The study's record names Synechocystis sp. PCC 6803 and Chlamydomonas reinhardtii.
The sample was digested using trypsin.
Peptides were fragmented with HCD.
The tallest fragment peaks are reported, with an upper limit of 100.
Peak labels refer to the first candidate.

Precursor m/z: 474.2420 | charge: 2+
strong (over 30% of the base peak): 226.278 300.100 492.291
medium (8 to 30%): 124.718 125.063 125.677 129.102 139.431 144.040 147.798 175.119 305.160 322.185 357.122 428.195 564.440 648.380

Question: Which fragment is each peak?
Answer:
ion	m/z
y1	175.119
b3	300.100
y2-NH3	305.160
y2	322.185
b4	357.122
y4	492.291
y6	648.380

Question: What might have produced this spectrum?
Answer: {"(pyro)-QGMGVGLFR": "confident, 99%"}

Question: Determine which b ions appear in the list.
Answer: b3 and b4.

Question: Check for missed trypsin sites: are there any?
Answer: No.

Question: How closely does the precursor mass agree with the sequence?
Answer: The m/z should be 474.2420 in theory, so the error is 0.0 ppm.